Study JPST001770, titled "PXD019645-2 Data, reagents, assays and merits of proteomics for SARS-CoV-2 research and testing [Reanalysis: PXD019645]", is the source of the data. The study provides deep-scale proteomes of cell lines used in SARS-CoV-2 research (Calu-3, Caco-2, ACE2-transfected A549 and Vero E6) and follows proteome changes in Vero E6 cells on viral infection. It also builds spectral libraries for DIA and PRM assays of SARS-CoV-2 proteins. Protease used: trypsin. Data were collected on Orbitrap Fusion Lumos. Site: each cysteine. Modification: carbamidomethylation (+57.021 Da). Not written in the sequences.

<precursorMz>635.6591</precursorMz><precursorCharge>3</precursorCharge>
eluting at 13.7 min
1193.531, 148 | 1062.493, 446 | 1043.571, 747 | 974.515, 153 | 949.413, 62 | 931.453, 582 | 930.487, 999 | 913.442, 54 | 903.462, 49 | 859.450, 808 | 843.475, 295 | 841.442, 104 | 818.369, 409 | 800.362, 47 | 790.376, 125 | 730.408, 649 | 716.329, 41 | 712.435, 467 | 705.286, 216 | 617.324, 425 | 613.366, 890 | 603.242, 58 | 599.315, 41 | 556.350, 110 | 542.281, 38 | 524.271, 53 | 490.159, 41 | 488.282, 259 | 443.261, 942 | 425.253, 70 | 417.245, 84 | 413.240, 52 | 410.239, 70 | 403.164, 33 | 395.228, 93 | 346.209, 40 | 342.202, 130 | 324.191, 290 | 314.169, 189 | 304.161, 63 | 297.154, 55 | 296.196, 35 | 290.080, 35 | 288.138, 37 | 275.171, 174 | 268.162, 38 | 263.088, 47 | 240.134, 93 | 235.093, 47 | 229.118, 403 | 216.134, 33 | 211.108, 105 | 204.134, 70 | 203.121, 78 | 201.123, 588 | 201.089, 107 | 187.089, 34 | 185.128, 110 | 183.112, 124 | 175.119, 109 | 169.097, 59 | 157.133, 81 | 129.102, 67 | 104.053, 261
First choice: SKAECEILMMVGLPAAGK (prob. 99%)
Error: -0.8 ppm | Measured neutral mass: 1903.955 Da | Order not fixed by the main ion series: S1-K2, A3-E6, G17-K18
Fragment matches:
m/z 104.05: immonium M
m/z 129.10: y1-H2O
m/z 169.10: internal PA
m/z 204.13: y2
m/z 216.13: b2
m/z 235.09: internal MM-CO
m/z 240.13: internal PAA
m/z 263.09: internal MM
m/z 275.17: y3
m/z 288.14: internal MVG
m/z 290.08: internal EC
m/z 297.15: internal PAAG
m/z 346.21: y4
m/z 403.16: internal CEI
m/z 443.26: y5
m/z 490.16: internal AECE
m/z 556.35: y6
m/z 613.37: y7
m/z 705.29: b6
m/z 712.44: y8
m/z 790.38: a7
m/z 800.36: b7-H2O
m/z 818.37: b7
m/z 843.48: y9
m/z 903.46: a8
m/z 913.44: b8-H2O
m/z 931.45: b8
m/z 974.52: y10
m/z 1062.49: b9
m/z 1193.53: b10